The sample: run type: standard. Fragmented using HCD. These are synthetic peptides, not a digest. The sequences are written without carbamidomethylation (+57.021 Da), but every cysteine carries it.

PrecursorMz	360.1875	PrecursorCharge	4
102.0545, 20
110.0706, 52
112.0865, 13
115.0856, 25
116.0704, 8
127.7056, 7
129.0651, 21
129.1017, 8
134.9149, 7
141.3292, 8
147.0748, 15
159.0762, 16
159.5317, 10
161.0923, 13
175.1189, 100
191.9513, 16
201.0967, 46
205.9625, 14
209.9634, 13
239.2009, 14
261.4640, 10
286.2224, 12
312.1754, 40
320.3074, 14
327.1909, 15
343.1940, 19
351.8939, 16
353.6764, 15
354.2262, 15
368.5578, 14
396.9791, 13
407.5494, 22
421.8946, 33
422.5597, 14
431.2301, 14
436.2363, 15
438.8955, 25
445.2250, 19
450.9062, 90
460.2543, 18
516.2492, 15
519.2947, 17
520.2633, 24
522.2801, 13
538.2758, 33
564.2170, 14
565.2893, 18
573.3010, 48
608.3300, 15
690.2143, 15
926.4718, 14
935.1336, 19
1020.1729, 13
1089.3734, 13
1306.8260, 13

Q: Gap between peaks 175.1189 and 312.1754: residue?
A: The residue matching the gap of 137.0565 is histidine (H), residue mass 137.0589.

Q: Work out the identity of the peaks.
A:
- 102.0545: imm E
- 110.0706: imm H
- 112.0865: imm R-NH3
- 147.0748: a2
- 175.1189: y1
- 312.1754: y2
- 421.8946: y10+++
- 450.9062: y11+++
- 460.2543: y7++
- 520.2633: y4-H2O
- 538.2758: y4
- 573.3010: y9-NH3++

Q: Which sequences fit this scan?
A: SSTSRPRQPEHR (prob. 99%)

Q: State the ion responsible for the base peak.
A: m/z 175.1189 is identified as y1, representing the last residue (R), charge 1+.

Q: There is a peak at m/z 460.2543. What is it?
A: That's y7++ at m/z 460.2543, in other words the last 7 residues (PRQPEHR), charge 2+.